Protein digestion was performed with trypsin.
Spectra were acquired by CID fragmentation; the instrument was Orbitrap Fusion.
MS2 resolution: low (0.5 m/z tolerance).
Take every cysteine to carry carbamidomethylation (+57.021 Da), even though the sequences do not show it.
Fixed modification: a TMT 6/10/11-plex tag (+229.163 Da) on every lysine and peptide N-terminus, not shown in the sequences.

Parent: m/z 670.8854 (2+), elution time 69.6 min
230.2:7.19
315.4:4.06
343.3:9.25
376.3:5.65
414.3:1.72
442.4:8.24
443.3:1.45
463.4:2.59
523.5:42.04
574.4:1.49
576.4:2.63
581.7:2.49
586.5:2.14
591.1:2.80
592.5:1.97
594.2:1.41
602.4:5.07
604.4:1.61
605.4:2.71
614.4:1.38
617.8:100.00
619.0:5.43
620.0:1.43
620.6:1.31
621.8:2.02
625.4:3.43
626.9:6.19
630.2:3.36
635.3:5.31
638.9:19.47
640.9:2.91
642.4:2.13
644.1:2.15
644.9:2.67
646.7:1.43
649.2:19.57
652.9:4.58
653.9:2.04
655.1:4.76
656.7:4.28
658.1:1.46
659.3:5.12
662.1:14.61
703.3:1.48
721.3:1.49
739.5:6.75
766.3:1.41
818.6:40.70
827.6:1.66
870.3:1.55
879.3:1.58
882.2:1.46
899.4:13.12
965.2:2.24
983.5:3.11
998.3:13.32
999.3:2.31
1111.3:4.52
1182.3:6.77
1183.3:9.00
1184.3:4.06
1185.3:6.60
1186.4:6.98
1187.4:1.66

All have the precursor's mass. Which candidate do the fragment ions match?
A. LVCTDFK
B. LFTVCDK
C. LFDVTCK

A
Counting the matched b and y ions gives 11 for A, 5 for B and 5 for C.

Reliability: firm, 99%
Fragment assignments: y2 (523.5) | b5 (818.6) | precursor-H2O 2+ (662.1) | y5 (899.4) | b1 (343.3) | b2 (442.4) | y4 (739.5) | y1 (376.3) | b3 (602.4) | a1 (315.4) | a2 (414.3) | b2 13C (443.3)